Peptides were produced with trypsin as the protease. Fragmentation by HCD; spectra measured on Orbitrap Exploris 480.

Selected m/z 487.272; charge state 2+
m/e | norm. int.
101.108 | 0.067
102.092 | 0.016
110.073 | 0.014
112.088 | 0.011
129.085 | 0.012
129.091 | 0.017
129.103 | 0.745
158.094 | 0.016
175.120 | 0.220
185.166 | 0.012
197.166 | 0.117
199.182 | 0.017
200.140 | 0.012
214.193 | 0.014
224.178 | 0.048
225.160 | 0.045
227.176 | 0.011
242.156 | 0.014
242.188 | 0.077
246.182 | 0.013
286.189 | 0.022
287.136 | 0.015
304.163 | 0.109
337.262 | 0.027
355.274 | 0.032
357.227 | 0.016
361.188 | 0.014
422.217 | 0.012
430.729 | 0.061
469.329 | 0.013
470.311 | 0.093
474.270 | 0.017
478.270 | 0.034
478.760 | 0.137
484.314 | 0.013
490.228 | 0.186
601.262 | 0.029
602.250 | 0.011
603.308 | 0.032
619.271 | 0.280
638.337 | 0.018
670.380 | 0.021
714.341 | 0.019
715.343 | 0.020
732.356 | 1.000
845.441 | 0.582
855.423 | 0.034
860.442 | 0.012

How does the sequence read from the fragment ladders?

For the precursor at m/z 487.272 in charge state 2+, the neutral mass is 972.529 Da.

y ions read from the C-terminal end; the starting point is water plus a proton (19.018):
y1 175.120: +156.102 = R
y2 304.163: +129.043 = E
y 490.228: +186.065 = a gap that may be W, or A + D, or E + G (this step gives no order)
y 619.271: +129.043 = E
y 732.356: +113.085 = L/I
y 845.441: +113.085 = L/I
What remains between the final y ion and the whole peptide (MH+)? 128.10 = K

Here is the b series, read from the N-terminus and starting from a proton (1.007):
b2 242.188: +241.181 = a gap that may be K + L/I (this step gives no order)
b3 355.274: +113.086 = L/I
b4 484.314: +129.040 = E
b 670.380: +186.066 = a gap that may be W, or A + D, or E + G (this step gives no order)
Between the last b ion and the whole peptide (MH+ - H2O): 285.15 = a gap that may be E + R, or V + W (this step gives no order)

Putting the steps together: KLLE[gap 186.066]ER. This is not a full sequence. L = Leu or Ile.

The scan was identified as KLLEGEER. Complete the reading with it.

The gap of 186.066 is GE, calculated 186.064.
Calculated mass 972.524 Da; observed 972.529 Da.

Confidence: 0.99
Labelled peaks: y_1 at 175.12 | y_2 at 304.16 | y_4 at 490.23 | y_5 at 619.27 | y_6 at 732.36 | y_7 at 845.44 | b_2 at 242.19 | b_3 at 355.27 | b_4 at 484.31 | b_6 at 670.38 | y_1-NH3 at 158.09 | y_2-NH3 at 287.14 | y_5-H2O at 601.26 | y_5-NH3 at 602.25 | y_6-H2O at 714.34 | b_2-H2O at 224.18 | b_2-NH3 at 225.16 | b_3-H2O at 337.26 | a_1 at 101.11 | a_2 at 214.19 | precursor-H2O²⁺ at 478.27 | precursor-NH3²⁺ at 478.76 | int(LL-CO) at 199.18 | int(LL) at 227.18 | imm R-NH3 at 112.09